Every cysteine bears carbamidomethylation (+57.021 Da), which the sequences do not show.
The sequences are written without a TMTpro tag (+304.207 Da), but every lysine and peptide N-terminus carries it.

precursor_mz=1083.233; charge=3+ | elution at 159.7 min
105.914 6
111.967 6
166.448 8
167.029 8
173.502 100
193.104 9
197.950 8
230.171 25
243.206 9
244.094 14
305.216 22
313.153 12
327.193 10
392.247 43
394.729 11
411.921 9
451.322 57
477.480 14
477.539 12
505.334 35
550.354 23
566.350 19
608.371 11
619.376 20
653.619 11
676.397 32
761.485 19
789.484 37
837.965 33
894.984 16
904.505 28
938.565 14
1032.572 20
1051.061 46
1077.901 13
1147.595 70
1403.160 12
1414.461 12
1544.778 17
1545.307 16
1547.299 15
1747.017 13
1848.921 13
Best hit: SIGGGIDQDPSQNPFSEDKTDK
Confidence in the match: 99%
Elemental formula: C121[13C]21H226N30[15N]6O49 | Protein match: Tax1-binding protein 3 (Tax1bp3, Q9DBG9) | Position in protein: 32-53 | Termini: one end was not made by the enzyme
Identified fragments:
244.094 → DQ internal
305.216 → whole tag
313.153 → PSQ internal
392.247 → b1
451.322 → y1
505.334 → b2
550.354 → y4++
566.350 → y2
619.376 → b4
676.397 → b5
761.485 → a6
789.484 → b6
837.965 → y9++
894.984 → y10++
904.505 → b7
1032.572 → b8
1051.061 → y13++
1147.595 → b9

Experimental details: In terms of species, the sample is from Mus musculus. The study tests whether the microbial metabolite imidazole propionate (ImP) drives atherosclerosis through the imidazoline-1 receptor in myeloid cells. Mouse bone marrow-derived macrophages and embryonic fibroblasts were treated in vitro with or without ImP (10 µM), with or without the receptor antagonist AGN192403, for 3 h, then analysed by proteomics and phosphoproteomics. Protease used: trypsin. How were the spectra acquired? On Orbitrap Fusion, using HCD.